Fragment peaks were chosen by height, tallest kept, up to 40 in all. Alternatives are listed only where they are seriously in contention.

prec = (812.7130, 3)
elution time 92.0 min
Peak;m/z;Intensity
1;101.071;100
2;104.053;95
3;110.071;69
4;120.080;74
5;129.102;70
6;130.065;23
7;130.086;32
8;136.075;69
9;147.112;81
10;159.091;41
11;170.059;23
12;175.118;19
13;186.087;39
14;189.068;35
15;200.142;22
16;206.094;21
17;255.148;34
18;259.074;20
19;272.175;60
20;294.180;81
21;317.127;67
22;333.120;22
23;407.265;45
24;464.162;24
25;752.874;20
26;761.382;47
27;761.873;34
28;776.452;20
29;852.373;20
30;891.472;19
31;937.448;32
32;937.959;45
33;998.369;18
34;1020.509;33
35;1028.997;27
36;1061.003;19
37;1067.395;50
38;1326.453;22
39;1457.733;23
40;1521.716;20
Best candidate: MGQM[Oxidation]VTNHPGTM[Oxidation]VEDQLQLFK
Match probability: 85%
Competing matches: M[Oxidation]GQMVTNHPGTM[Oxidation]VEDQLQLFK (confidence 5%)
Too few site-determining ions to place the modification firmly.
Elemental formula: C103H166N28O34S3
Precursor mass error: -4.6 ppm
Intensity explained: 58%
Bond coverage: 8 of 20
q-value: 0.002
Order not fixed by the main ion series: M1-G2, T6-H8, P9-Q18
Annotation (best match):
imm. Q: 101.071
imm. M: 104.053
y2: 294.180
y1: 147.112
imm. F: 120.080
y1-18: 129.102
imm. H: 110.071
b3: 317.127
y13^2: 761.382
y3: 407.265
internal GQ: 186.087
b2: 189.068
y16^2: 937.448
y1-17: 130.086
b4: 464.162
internal GQM[Oxidation]: 333.120
y13-17^2: 752.874

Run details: Digested with trypsin. Instrument: Q Exactive (fragmentation by HCD).